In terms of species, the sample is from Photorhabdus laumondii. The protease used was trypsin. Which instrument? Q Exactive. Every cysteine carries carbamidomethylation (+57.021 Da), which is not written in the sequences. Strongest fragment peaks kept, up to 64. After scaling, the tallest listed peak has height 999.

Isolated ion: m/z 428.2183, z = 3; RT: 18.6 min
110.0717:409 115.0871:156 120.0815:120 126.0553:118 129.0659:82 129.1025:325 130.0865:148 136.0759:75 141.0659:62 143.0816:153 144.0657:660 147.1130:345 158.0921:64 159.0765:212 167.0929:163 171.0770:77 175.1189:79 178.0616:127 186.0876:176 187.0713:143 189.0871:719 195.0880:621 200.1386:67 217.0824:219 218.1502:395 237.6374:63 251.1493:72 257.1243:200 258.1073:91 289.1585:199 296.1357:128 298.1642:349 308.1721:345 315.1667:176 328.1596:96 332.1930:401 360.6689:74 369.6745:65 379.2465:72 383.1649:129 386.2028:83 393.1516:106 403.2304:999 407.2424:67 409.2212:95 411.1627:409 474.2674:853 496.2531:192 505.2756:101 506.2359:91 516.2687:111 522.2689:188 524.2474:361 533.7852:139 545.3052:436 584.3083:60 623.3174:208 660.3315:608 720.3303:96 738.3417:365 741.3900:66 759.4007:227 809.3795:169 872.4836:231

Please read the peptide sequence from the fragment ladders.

The 3+ precursor at m/z 428.2183 corresponds to a neutral mass of 1281.633 Da.

We read the y series from the C-terminus, starting from water plus a proton (19.018):
y1 147.1130: +128.0952 = K
y2 218.1502: +71.0372 = A
y3 332.1930: +114.0428 = N
y4 403.2304: +71.0374 = A
y5 474.2674: +71.0370 = A
y6 545.3052: +71.0378 = A
y7 660.3315: +115.0263 = D
y8 759.4007: +99.0692 = V
y9 872.4836: +113.0829 = L/I
From: last y ion; to: whole peptide (MH+); difference: 410.16 = an unassigned stretch

The b ions, taken from the N-terminus, build up from a proton (1.007):
b2 217.0824: +216.0751 = perhaps D + T, or E + S (order unknown)
b4 411.1627: +194.0803 = perhaps G + H (order unknown)
b5 524.2474: +113.0847 = L/I
b6 623.3174: +99.0700 = V
b7 738.3417: +115.0243 = D
b8 809.3795: +71.0378 = A

Together the steps give {216.0751}{194.0803}LVDAAANAK, with each open stretch written as its mass. Any L could be I.

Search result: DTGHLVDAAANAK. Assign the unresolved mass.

216.0751 Da is DT, whose residues add up to 216.075.
194.0803 Da is GH, whose residues add up to 194.080.
Its calculated mass is 1281.631 Da, and the precursor gives 1281.633.

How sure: near certain, 99%
Fragment assignments: 403.23 is y4+ | 474.27 is y5+ | 189.09 is a2+ | 195.09 is internal GH | 660.33 is y7+ | 545.31 is y6+ | 411.16 is b4+ | 110.07 is immonium H | 332.19 is y3+ | 218.15 is y2+ | 738.34 is b7+ | 524.25 is b5+ | 308.17 is internal GHL | 147.11 is y1+ | 129.10 is y1-H2O+ | 872.48 is y9+ | 759.40 is y8+ | 217.08 is b2+ | 159.08 is internal TG | 623.32 is b6+ | 257.12 is internal AAN | 496.25 is a5+ | 186.09 is internal AN | 315.17 is y3-NH3+ | 809.38 is b8+ | 167.09 is internal GH-CO | 115.09 is internal AA-CO | 143.08 is internal AA | 130.09 is y1-NH3+ | 187.07 is internal DA | 533.79 is y11++ | 383.16 is a4+ | 296.14 is internal TGH | 393.15 is b4-H2O+ | 505.28 is y10++ | 328.16 is internal AAAN | 720.33 is b7-H2O+ | 409.22 is internal TGHL | 258.11 is internal DAA | 506.24 is b5-H2O+ | 386.20 is y4-NH3+ | 360.67 is b7-H2O++ | 251.15 is internal HL | 200.14 is y2-H2O+ | 407.24 is internal GHLV | 741.39 is y8-H2O+ | 369.67 is b7++ | 158.09 is internal AN-CO | 237.64 is y5++ | 141.07 is internal TG-H2O | 584.31 is y12++